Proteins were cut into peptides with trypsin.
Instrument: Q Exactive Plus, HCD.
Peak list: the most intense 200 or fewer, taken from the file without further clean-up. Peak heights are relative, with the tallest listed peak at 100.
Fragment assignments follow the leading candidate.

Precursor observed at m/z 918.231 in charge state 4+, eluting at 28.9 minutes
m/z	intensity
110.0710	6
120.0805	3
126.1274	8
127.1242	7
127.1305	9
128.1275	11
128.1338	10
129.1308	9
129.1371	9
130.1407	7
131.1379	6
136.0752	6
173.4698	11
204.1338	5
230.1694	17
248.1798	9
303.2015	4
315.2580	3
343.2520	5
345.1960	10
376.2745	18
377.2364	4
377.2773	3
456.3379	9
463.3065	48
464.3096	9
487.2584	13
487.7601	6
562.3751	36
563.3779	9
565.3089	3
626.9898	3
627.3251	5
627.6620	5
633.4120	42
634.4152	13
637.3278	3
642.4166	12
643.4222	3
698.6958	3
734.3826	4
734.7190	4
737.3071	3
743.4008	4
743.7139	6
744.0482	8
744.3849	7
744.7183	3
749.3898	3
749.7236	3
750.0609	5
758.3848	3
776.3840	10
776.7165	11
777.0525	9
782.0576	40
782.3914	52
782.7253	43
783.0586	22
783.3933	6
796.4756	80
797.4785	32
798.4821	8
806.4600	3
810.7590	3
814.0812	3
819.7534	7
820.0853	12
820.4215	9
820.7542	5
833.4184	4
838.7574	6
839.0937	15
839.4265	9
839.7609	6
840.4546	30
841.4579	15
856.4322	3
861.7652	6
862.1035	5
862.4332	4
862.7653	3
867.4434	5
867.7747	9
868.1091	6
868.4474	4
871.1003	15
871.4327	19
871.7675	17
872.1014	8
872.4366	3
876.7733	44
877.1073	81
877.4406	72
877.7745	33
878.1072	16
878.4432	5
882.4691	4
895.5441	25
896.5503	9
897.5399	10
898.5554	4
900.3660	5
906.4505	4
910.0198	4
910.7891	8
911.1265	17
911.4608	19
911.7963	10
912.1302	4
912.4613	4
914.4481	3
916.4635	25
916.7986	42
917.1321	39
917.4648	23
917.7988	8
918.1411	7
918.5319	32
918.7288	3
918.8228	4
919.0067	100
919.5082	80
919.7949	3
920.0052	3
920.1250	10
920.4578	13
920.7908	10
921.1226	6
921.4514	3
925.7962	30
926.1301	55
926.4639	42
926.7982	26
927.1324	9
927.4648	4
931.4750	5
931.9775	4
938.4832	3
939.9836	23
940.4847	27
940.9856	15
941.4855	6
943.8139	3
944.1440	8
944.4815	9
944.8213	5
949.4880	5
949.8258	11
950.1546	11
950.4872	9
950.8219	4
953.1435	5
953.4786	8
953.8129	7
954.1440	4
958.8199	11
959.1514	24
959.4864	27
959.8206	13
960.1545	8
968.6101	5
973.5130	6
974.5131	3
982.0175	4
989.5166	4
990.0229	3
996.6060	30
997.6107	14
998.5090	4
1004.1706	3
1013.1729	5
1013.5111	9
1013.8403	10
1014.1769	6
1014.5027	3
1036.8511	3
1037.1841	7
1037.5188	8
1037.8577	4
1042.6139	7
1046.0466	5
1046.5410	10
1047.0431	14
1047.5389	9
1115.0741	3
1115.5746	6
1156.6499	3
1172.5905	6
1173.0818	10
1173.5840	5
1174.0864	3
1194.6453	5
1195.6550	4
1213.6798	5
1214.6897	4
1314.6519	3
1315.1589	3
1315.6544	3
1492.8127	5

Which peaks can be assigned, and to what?
y1 (376.27), y2 (463.31), y3 (562.38), y4 (633.41), y5 (796.48), y6 (895.54), y7 (1042.61), y8 (1156.65), y9 (1213.68), b1 (377.24), b6 (973.51), b6 2+ (487.26), b7 2+ (565.31), b12 2+ (882.47), b13 2+ (939.98), b13 3+ (626.99), b14 2+ (989.52), b15 2+ (1046.54), b16 2+ (1115.07), b16 3+ (743.71), b17 2+ (1172.59), b17 3+ (782.06), b18 3+ (819.75), b19 3+ (838.76), b20 2+ (1314.65), b20 3+ (876.77), b21 3+ (925.80), b22 3+ (958.82), b23 3+ (1013.17), b24 3+ (1036.85), b13-NH3 2+ (931.48), immonium H (110.07), immonium F (120.08), immonium Y (136.08), cleaved tag (230.17), reporter (126.13), reporter (127.12), reporter (127.13), reporter (128.13), reporter (128.13), reporter (129.13), reporter (129.14), reporter (130.14), reporter (131.14), y1 isotope (377.28), y2 isotope (464.31), b6 2+ isotope (487.76), y3 isotope (563.38), b13 3+ isotope (627.33), b13 3+ 2nd isotope (627.66), y4 isotope (634.42), b16 3+ isotope (744.05), b16 3+ 2nd isotope (744.38), b16 3+ 3rd isotope (744.72), b17 3+ isotope (782.39), b17 3+ 2nd isotope (782.73), b17 3+ 3rd isotope (783.06), y5 isotope (797.48), y5 2nd isotope (798.48), b18 3+ isotope (820.09), b18 3+ 2nd isotope (820.42), b18 3+ 3rd isotope (820.75), b19 3+ isotope (839.09), b19 3+ 2nd isotope (839.43), b19 3+ 3rd isotope (839.76), b20 3+ isotope (877.11), b20 3+ 2nd isotope (877.44), b20 3+ 3rd isotope (877.77), y6 isotope (896.55), b21 3+ isotope (926.13), b21 3+ 2nd isotope (926.46), b21 3+ 3rd isotope (926.80), b13-NH3 2+ isotope (931.98), b13 2+ isotope (940.48), b13 2+ 2nd isotope (940.99), b13 2+ 3rd isotope (941.49), b22 3+ isotope (959.15), b22 3+ 2nd isotope (959.49), b22 3+ 3rd isotope (959.82), b6 isotope (974.51), b14 2+ isotope (990.02), b23 3+ isotope (1013.51), b23 3+ 2nd isotope (1013.84), b23 3+ 3rd isotope (1014.18), b24 3+ isotope (1037.18), b24 3+ 2nd isotope (1037.52), b24 3+ 3rd isotope (1037.86), b15 2+ isotope (1047.04), b15 2+ 2nd isotope (1047.54), b16 2+ isotope (1115.57), b17 2+ isotope (1173.08), b17 2+ 2nd isotope (1173.58), b17 2+ 3rd isotope (1174.09), y9 isotope (1214.69), b20 2+ isotope (1315.16), b20 2+ 2nd isotope (1315.65)

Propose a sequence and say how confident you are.
[TMT6plex]-FPMRPDRPTWHLDVNHDLGNFVYAVSK[TMT6plex] (99%)

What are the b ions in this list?
b1, b6, b7, b12, b13, b14, b15, b16, b17, b18, b19, b20, b21, b22, b23 and b24.